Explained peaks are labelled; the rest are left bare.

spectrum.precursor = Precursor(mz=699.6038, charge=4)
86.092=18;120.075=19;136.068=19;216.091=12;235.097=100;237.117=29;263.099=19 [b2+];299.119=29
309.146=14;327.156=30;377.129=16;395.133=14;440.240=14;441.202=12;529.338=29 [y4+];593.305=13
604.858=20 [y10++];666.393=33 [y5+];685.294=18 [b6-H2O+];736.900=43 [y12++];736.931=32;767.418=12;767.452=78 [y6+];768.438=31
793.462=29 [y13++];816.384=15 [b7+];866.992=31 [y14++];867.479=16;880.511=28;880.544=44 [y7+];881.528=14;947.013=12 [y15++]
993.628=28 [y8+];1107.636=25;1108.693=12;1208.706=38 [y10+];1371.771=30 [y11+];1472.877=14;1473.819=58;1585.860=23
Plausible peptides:
* DFNPTQLSC[Carbamidomethyl]FITYTNLITHQIIR: 99%
Modified residues: carbamidomethylation on C9 | Formula: C126H195N33O37S | Calculated mass: 2794.4112 Da | Cleavages seen: 13 of 22 | Protein: tRNA uridine 5-carboxymethylaminomethyl modification enzyme MnmG (mnmG, A0AB36S1Y4) | Location: 231-253 | Taxon: Helicobacter pylori | Residues whose order the peaks leave open: D1-F2, N3-L7, T14-N15, Q20-R23

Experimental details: Sample details: organism: Helicobacter pylori. Proteins were proteolysed with trypsin.